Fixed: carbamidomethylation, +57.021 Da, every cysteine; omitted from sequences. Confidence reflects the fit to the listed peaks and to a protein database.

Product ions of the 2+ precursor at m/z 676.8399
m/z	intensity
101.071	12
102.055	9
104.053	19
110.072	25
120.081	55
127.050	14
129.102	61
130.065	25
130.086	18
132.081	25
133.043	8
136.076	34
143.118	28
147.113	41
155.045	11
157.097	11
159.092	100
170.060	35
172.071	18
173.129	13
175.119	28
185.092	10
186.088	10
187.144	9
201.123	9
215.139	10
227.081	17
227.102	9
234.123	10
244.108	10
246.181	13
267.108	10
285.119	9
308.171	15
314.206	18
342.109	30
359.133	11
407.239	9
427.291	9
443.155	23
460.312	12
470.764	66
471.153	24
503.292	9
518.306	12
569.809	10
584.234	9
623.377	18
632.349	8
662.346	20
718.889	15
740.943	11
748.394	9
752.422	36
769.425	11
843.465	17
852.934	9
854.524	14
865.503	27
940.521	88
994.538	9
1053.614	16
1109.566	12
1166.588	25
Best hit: WGDEIEYTLVK
P(correct): 0.99
Precursor mass error: -0.5 ppm
Intensity explained: 34%
Bond coverage: 9 of 10
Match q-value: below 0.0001
Protein: Glutamate--cysteine ligase (NEMVEDRAFT_v1g180776, A7RQE0)
Protein's organism: Nematostella vectensis
Observed mass: 1351.665 Da
Residues whose order the peaks leave open: T8-L9
Annotated peaks:
101.071	12	none
102.055	9	immonium E
104.053	19	none
110.072	25	none
120.081	55	none
127.050	14	none
129.102	61	y_1-H2O
130.065	25	none
130.086	18	y_1-NH3
132.081	25	none
133.043	8	none
136.076	34	immonium Y
143.118	28	none
147.113	41	y_1
155.045	11	none
157.097	11	none
159.092	100	immonium W
170.060	35	none
172.071	18	none
173.129	13	none
175.119	28	none
185.092	10	none
186.088	10	none
187.144	9	none
201.123	9	none
215.139	10	none
227.081	17	none
227.102	9	none
234.123	10	none
244.108	10	b_2
246.181	13	y_2
267.108	10	none
285.119	9	none
308.171	15	none
314.206	18	TLV internal
342.109	30	none
359.133	11	b_3
407.239	9	none
427.291	9	none
443.155	23	none
460.312	12	y_4
470.764	66	none
471.153	24	none
503.292	9	none
518.306	12	none
569.809	10	none
584.234	9	none
623.377	18	y_5
632.349	8	none
662.346	20	none
718.889	15	none
740.943	11	none
748.394	9	none
752.422	36	y_6
769.425	11	none
843.465	17	none
852.934	9	none
854.524	14	none
865.503	27	y_7
940.521	88	none
994.538	9	y_8
1053.614	16	none
1109.566	12	y_9
1166.588	25	y_10

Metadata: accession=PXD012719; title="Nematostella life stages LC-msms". Source species: Nematostella vectensis. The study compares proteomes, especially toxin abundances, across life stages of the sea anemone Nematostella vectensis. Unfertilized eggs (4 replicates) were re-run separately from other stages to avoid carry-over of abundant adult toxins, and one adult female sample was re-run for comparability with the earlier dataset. Cleaved with trypsin. Mass spectrometer Q Exactive, fragmentation HCD.